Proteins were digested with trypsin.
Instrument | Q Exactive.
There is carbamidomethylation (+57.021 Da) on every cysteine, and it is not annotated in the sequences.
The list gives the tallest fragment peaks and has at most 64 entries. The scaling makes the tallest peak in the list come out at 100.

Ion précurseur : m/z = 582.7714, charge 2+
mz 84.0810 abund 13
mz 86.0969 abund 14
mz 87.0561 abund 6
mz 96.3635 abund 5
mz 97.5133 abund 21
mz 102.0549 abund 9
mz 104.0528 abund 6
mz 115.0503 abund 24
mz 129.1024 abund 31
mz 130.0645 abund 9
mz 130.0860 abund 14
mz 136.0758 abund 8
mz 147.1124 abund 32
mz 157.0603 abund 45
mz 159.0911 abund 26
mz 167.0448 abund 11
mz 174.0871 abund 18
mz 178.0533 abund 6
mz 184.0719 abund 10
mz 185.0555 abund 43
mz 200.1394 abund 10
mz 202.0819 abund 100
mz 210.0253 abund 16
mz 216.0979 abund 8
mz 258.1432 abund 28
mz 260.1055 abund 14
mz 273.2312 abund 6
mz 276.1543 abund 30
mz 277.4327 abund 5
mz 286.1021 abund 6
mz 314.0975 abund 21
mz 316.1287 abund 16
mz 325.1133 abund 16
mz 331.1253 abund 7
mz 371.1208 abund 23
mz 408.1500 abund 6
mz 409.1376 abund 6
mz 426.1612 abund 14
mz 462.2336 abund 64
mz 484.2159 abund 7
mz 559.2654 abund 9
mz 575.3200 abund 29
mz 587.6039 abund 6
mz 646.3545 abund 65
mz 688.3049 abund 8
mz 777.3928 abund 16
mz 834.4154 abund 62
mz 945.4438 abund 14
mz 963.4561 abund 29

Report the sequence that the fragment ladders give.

The precursor m/z of 582.7714 at charge 2+ translates to a neutral mass of 1163.528 Da.

Series: y; read from: C-terminus; start: water plus a proton (19.018):
y1 147.1124: +128.0946 = K
y2 276.1543: +129.0419 = E
y3 462.2336: +186.0793 = W
y4 575.3200: +113.0864 = L/I
y5 646.3545: +71.0345 = A
y6 777.3928: +131.0383 = M
y7 834.4154: +57.0226 = G
y8 963.4561: +129.0407 = E
Intact peptide (MH+) less the final y ion: 201.08 = a mass that would fit N + S

From a start of one proton (1.007), the b ions read from the N-terminal end:
b2 202.0819: +201.0746 = a mass that would fit N + S
b3 331.1253: +129.0434 = E

Partial sequence: <201.0746>EGMALWEK. L = Leu or Ile.

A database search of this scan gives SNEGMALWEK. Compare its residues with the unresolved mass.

201.0746: SN, 201.075 by calculation
Whole peptide: calculated 1163.528 Da, measured 1163.528.

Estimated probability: 99%
Fragment ions:
84.0810  Imm-K-NH3
86.0969  Imm-L/I
87.0561  Imm-N
102.0549  Imm-E
104.0528  Imm-M
129.1024  y1-H2O
130.0860  y1-NH3
147.1124  y1
159.0911  Imm-W
174.0871  a2
184.0719  b2-H2O
185.0555  b2-NH3
202.0819  b2
258.1432  y2-H2O
260.1055  internal GMA
276.1543  y2
314.0975  b3-NH3
316.1287  internal WE
331.1253  b3
371.1208  b4-NH3
462.2336  y3
575.3200  y4
646.3545  y5
777.3928  y6
834.4154  y7
945.4438  y8-H2O
963.4561  y8